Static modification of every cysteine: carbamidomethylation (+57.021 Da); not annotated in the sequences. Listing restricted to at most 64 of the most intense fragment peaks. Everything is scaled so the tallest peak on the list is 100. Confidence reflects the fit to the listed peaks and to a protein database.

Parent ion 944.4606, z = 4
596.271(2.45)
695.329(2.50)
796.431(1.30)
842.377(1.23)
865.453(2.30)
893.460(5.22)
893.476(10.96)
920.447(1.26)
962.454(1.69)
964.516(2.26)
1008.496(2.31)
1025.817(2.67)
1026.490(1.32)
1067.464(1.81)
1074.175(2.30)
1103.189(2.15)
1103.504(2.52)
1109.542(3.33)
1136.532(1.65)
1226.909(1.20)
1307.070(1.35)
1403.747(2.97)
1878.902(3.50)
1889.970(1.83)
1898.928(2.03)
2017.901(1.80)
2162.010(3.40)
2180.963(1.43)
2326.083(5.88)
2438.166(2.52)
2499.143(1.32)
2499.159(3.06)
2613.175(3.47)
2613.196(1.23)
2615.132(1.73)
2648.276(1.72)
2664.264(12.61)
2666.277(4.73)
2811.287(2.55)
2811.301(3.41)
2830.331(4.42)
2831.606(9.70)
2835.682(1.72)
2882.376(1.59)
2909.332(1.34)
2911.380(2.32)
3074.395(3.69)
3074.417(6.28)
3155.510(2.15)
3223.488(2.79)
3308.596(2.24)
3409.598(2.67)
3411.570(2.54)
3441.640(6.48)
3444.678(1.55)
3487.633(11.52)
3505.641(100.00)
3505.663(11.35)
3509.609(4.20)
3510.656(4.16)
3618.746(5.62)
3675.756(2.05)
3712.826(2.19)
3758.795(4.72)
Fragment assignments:
PTSFY internal	596.271
y7	796.431
b8	865.453
y8	893.476
b9	964.516
y9	1008.496
y26+++	1074.175
y27+++	1103.189
y10	1109.542
b18	2162.010
y20	2438.166
b22-H2O	2648.276
y22	2664.264
b22	2666.277
y23	2811.301
b24	2882.376
y29-CH4SO	3441.640
y29-H2O	3487.633
y29	3505.641
y30	3618.746
y31	3675.756
Possible sequences: {"VGLPTSFYVM[+15.9949]PELYYTHFKNDFTDPVSNTTFK": 0.90}
Mods: oxidation on M10
Monoisotopic mass: 3773.7964 Da
Precursor mass error: +4.5 ppm
Explained intensity: 59%
Bond coverage: 14 of 31
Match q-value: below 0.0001
Order not fixed by the main ion series: P4-T5, F7-Y8, P11-E12, L13-F18, K19-F22, V26-K32

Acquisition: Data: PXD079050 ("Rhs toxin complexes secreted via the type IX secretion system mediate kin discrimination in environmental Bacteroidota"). The sample material stems from Chryseobacterium nematophagum. Sample details: material: culture supernatant (secreted proteins); genotype: wild type; time: overnight culture; extract: TCA precipitation. Proteolytic enzyme: trypsin. Analysis was carried out on timsTOF HT.